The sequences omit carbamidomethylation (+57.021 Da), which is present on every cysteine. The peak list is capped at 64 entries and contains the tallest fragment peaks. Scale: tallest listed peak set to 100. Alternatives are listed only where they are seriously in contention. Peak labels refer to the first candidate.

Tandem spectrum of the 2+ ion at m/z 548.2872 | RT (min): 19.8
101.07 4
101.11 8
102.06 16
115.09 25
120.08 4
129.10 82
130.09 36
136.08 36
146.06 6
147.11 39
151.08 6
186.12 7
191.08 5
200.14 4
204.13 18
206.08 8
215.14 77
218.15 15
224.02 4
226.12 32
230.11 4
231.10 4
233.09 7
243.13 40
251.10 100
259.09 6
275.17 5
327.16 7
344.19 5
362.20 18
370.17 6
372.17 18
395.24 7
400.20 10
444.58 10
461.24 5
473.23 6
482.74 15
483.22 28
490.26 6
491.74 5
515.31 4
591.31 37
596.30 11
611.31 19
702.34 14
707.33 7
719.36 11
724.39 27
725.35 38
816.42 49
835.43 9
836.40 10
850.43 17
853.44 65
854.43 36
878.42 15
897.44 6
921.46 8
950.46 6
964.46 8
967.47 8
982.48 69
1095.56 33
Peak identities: 147.11 -> y1 +K, 218.15 -> y2 +A, 483.22 -> y4 +NE(+21.98), 611.31 -> y5 +K, 724.39 -> y6 +L, 853.44 -> y7 +E, 982.48 -> y8 +E, 491.74 -> y8^2, 243.13 -> b2 +LE, 372.17 -> b3 +E, 878.42 -> b7, 129.10 -> y1-H2O, 130.09 -> y1-NH3, 200.14 -> y2-H2O, 835.43 -> y7-H2O, 836.40 -> y7-NH3, 964.46 -> y8-H2O, 482.74 -> y8-H2O^2, 215.14 -> a2, 344.19 -> a3, 850.43 -> a7, 1095.56 -> parent, 231.10 -> internal EE-CO, 259.09 -> internal EE, 101.11 -> K immonium, 102.06 -> E immonium
Possible identities:
#1 LEELKNEAK with a sodium ion in place of a proton (+21.982 Da) (unlocalised) (good)
Protein: Oxidoreductase, short chain dehydrogenase/reductase family protein (FUT82_04375, A0A0B7GW07); Precursor neutral mass: 1094.560 Da

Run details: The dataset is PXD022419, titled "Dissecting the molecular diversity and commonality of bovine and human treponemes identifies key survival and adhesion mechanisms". Recorded for this sample: material: cell pellet. The digesting enzyme was trypsin. The instrument in this experiment was Q Exactive.